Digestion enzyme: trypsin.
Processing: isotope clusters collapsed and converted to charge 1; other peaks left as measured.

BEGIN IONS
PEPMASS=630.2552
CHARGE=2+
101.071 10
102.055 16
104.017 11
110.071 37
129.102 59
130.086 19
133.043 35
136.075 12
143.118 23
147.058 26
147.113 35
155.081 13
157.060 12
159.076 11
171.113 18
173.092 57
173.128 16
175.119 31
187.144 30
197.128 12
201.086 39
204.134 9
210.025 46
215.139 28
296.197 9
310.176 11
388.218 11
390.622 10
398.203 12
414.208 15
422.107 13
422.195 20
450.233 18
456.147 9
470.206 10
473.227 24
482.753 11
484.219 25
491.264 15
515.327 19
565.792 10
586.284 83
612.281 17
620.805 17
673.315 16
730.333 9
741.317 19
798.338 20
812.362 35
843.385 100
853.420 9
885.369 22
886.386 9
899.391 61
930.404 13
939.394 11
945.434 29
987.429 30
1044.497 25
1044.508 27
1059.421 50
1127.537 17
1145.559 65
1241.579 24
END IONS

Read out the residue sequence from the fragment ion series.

The precursor's neutral mass is 1258.496 Da, given m/z 630.2552 and charge 2+.

y series (read from the C-terminus; start 19.018, water plus a proton):
y1 147.113: +128.095 = K
y2 310.176: +163.063 = Y
y 484.219: +174.043 = a gap, left open
y 612.281: +128.062 = Q
y 741.317: +129.036 = E
y 812.362: +71.045 = A
y 899.391: +87.029 = S
y 1059.421: +160.030 = C(+57.02)
From the last y ion to the intact peptide (MH+): 200.08 = a gap that may be A + E (this step gives no order)

These steps get as far as (200.08 Da)C[+57.0215]SAEQ(174.043 Da)YK, leaving the gaps open.

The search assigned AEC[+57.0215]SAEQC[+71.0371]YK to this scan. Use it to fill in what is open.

- AE: calculated 200.080, observed 200.08
- C[+71.0371]: calculated 174.046, observed 174.043
Total: 1258.496 Da calculated, 1258.496 Da from the precursor.

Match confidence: fairly high
Peaks accounted for: 101.07 (immonium Q), 102.06 (immonium E), 129.10 (y1-H2O), 130.09 (y1-NH3), 133.04 (immonium C(cam)), 136.08 (immonium Y), 147.11 (y1), 173.09 (a2), 201.09 (b2), 310.18 (y2), 484.22 (y3), 612.28 (y4), 741.32 (y5), 812.36 (y6), 899.39 (y7), 1059.42 (y8)